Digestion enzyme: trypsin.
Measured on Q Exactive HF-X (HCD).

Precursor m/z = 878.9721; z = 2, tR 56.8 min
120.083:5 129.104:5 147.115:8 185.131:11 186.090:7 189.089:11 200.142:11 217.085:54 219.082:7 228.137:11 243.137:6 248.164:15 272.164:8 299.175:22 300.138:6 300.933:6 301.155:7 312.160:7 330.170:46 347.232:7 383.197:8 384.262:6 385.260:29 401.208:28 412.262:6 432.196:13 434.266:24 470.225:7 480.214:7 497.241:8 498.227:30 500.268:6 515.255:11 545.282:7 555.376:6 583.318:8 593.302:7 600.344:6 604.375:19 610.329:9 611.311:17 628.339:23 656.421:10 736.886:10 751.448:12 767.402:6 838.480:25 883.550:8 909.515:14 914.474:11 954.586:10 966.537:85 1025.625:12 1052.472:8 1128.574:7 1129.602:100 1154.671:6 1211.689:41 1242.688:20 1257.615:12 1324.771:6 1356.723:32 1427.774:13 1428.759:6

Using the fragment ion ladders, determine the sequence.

In neutral form, the 2+ precursor at m/z 878.9721 has a mass of 1755.930 Da.

y fragments, read from the C-terminus, starting with one water and one proton (19.018):
y1 147.115: +128.097 = K
y2 248.164: +101.049 = T
y3 347.232: +99.068 = V
y4 434.266: +87.034 = S
y6 604.375: +170.109 = possibly A + V, or G + L/I
y7 751.448: +147.073 = F
y8 838.480: +87.032 = S
y9 909.515: +71.035 = A
y10 966.537: +57.022 = G
y11 1129.602: +163.065 = Y
y12 1242.688: +113.086 = L/I
y13 1356.723: +114.035 = N
y14 1427.774: +71.051 = A
From the last y ion to the whole peptide (MH+): 329.16 = an unread stretch

Starting from a proton (1.007), the b series reads from the N-terminus:
b2 217.085: +216.078 = possibly D + T, or E + S
b3 330.170: +113.085 = L/I
b4 401.208: +71.038 = A
b5 515.255: +114.047 = N
b6 628.339: +113.084 = L/I

Combined: [216.078 Da]LANLYGASF[170.109 Da]SVTK. These steps give only the mass of each gap. L is written for L/I.

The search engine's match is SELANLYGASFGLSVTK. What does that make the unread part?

SE accounts for the 216.078 gap (calc. 216.075).
GL accounts for the 170.109 gap (calc. 170.106).
Its calculated mass is 1755.904 Da, and the precursor gives 1755.930.

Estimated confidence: 0.99
Labelled peaks: 1129.602 y11 | 966.537 y10 | 217.085 b2 | 330.170 b3 | 1356.723 y13 | 498.227 b5-NH3 | 401.208 b4 | 838.480 y8 | 434.266 y4 | 628.339 b6 | 299.175 int. LAN | 1242.688 y12 | 604.375 y6 | 611.311 b6-NH3 | 248.164 y2 | 909.515 y9 | 1427.774 y14 | 751.448 y7 | 200.142 int. NL-CO | 515.255 b5 | 228.137 int. NL | 185.131 int. LA | 189.089 a2 | 610.329 b6-H2O | 497.241 b5-H2O | 147.115 y1 | 383.197 b4-H2O | 186.090 int. AN | 312.160 b3-H2O | 347.232 y3 | 243.137 int. EL | 412.262 int. LANL | 600.344 a6 | 129.104 y1-H2O | 120.083 imm F